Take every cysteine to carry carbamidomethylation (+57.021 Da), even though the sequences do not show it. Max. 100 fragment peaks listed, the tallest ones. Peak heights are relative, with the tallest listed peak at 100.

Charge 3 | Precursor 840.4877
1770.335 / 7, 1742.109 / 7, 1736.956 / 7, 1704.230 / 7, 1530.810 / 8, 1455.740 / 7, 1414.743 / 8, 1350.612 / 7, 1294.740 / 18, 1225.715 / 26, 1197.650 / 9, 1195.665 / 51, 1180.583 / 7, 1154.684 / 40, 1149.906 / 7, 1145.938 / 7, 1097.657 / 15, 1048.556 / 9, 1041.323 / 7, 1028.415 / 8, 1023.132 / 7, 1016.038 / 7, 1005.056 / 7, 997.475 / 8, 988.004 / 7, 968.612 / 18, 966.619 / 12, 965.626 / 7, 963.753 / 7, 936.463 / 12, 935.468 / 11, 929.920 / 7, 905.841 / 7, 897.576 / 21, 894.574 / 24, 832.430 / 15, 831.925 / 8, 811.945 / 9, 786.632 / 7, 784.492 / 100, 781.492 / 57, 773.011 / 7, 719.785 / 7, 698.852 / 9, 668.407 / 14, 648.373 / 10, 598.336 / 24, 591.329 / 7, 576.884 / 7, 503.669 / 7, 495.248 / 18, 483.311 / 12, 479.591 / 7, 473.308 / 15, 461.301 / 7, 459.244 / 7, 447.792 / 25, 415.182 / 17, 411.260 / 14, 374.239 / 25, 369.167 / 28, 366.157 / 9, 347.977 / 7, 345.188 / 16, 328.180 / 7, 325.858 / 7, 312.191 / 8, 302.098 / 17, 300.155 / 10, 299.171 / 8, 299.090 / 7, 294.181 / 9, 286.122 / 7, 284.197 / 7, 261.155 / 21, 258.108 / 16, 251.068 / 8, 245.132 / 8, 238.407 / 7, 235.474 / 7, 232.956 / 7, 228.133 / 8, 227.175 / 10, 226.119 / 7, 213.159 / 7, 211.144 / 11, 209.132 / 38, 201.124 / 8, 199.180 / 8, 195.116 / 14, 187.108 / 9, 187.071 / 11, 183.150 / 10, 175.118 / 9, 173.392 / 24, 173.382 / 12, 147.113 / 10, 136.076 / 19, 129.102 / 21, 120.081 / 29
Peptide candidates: {"TSRPLLIIADDVAGEALPTLVLNK": "99%"}
PTMs: none
Formula: C113H195N29O35
Precursor mass error: +1.7 ppm
Share of listed intensity explained: 53%
Bonds covered: 16 of 23
Measured neutral mass: 2518.441 Da
What each peak is: y1-H2O (129.102), y1 (147.113), PL-CO internal (183.150), AD internal (187.071), LL-CO internal (199.180), PL internal (211.144), LV internal (213.159), LL internal (227.175), LN internal (228.133), AGE internal (258.108), y2 (261.155), LPT-H2O internal (294.181), IAD internal (300.155), ADD internal (302.098), LPT internal (312.191), b3 (345.188), y3 (374.239), PTLV internal (411.260), IADD internal (415.182), b8++ (447.792), y4 (473.308), b9++ (483.311), b11++ (598.336), b6 (668.407), b7 (781.492), y7 (784.492), b16++ (811.945), b8 (894.574), y8 (897.576), y9 (968.612), y10 (1097.657), y11 (1154.684), b11 (1195.665), y12 (1225.715), b12 (1294.740)

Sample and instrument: Conditions of this sample: organism: human gut microbiota; material: fecal microbes (stool). The protein sample was treated with trypsin for digestion. Instrument: Orbitrap Fusion; fragmentation: HCD.